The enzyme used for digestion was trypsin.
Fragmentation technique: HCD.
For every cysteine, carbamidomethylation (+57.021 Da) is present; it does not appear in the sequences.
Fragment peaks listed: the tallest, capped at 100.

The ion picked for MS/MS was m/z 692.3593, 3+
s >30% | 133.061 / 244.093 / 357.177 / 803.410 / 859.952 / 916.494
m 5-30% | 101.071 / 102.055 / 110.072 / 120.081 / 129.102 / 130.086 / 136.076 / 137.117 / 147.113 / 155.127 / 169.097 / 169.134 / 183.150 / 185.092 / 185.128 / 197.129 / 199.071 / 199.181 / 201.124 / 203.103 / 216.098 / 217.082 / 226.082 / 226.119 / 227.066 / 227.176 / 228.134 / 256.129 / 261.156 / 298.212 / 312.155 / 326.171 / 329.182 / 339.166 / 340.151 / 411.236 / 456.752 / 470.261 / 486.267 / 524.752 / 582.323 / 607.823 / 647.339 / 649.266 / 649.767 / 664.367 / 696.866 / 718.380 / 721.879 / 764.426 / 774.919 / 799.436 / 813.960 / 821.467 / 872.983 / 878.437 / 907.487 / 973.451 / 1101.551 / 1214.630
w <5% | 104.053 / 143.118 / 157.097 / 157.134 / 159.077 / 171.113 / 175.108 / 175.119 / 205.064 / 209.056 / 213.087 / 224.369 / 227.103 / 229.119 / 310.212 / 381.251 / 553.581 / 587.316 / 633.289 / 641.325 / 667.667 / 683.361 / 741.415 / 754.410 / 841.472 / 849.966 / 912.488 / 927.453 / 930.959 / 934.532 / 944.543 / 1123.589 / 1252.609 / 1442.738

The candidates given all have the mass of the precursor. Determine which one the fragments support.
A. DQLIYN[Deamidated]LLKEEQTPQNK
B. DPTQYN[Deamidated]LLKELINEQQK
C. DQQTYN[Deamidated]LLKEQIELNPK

It's A: DQLIYN[Deamidated]LLKEEQTPQNK. Matched ions (b and y): 17 for A, 2 for B and 4 for C.

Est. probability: 99%
Peaks accounted for: {"101.071": "imm Q", "102.055": "imm E", "129.102": "y1-H2O", "130.086": "y1-NH3", "136.076": "imm Y", "147.113": "y1", "199.181": "internal-LI-CO", "201.124": "internal-N[Deamidated]L-CO", "216.098": "a2", "226.082": "b2-H2O", "226.119": "internal-PQ", "227.066": "b2-NH3", "227.176": "internal-LI", "229.119": "internal-N[Deamidated]L", "244.093": "b2", "261.156": "y2", "329.182": "a3", "339.166": "b3-H2O", "340.151": "b3-NH3", "357.177": "b3", "470.261": "b4", "486.267": "y4", "587.316": "y5", "607.823": "y10 2+", "664.367": "y11 2+", "721.879": "y12 2+", "803.410": "y13 2+", "859.952": "y14 2+", "907.487": "y15-H2O 2+", "916.494": "y15 2+", "973.451": "y8", "1101.551": "y9", "1214.630": "y10", "1442.738": "y12"}